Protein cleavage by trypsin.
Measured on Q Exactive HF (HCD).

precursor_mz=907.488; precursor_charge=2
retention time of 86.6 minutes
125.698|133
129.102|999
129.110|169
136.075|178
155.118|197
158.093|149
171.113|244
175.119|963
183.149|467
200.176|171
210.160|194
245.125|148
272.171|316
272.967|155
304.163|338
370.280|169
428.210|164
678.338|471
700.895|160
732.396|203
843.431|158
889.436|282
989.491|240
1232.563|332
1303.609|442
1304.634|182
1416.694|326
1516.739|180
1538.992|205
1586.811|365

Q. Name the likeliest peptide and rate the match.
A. KVAVLANEQELSVEER
Match confidence: almost certain

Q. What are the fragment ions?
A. y1 = 175.119, y11 = 1303.609, y14 = 1586.811, y2 = 304.163, y10 = 1232.563, y12 = 1416.694, internal VA = 171.113, y8 = 989.491, y6 = 732.396, b2-H2O = 210.160, a2 = 200.176, y15^2+ = 843.431, y1-NH3 = 158.093

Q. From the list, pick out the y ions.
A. y1, y2, y6, y8, y10, y11, y12, y14 and y15.

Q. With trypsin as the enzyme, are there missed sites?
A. 1 skipped, after K1.

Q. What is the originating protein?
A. 14-3-3-like protein (erb14, Q7X7A7), residues 32 to 47.

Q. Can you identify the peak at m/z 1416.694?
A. For m/z 1416.694, the assignment is y12: the last 12 residues (LANEQELSVEER), charge 1+.